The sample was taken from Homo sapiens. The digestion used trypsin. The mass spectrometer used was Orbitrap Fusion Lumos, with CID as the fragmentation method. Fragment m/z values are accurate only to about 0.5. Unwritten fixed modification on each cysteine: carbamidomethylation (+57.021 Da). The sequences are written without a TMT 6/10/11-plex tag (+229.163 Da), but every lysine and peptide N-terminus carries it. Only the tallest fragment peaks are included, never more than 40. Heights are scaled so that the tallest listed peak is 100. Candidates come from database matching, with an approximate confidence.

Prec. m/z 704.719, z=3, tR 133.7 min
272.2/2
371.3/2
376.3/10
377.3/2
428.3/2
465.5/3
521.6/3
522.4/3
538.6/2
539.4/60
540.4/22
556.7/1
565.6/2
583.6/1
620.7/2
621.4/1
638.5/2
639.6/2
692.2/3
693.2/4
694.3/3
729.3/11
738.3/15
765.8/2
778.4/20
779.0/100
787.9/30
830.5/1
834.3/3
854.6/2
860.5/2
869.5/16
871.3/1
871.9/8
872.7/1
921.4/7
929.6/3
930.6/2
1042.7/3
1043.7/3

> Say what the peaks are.
376.3,y1
377.3,y1 iso1
465.5,b7^2
539.4,y2
540.4,y2 iso1
638.5,y3
729.3,b12-H2O^2
738.3,b12^2
778.4,b13-H2O^2
830.5,b6
929.6,b7
1042.7,b8

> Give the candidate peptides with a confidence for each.
ANLNGMVISEDTVYK
Assignment confidence: 99%
Other candidates: none

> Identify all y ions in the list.
y1, y2 and y3.

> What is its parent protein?
WD repeat-containing protein 76 (WDR76, Q9H967), residues 296 to 310.

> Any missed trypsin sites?
Zero missed sites.